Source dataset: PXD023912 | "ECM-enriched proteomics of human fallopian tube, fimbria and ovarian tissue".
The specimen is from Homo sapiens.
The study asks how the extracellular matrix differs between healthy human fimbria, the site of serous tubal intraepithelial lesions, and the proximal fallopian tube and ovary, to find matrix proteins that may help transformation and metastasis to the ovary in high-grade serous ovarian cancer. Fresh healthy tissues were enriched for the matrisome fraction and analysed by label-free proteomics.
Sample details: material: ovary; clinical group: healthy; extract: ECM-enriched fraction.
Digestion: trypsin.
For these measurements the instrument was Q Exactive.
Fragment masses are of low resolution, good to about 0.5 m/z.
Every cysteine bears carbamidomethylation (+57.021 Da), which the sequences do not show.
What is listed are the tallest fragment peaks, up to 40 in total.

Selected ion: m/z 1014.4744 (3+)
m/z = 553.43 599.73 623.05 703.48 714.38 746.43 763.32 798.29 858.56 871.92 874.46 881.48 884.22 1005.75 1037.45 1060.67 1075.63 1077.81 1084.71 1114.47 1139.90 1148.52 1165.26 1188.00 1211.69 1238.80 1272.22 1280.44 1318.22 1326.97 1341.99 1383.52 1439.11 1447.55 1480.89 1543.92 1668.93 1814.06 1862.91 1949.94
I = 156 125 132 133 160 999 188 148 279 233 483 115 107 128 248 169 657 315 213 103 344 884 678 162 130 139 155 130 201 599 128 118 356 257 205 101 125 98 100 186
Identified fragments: nothing assigned
Plausible peptides: no confident match
Measured neutral mass: 3040.401 Da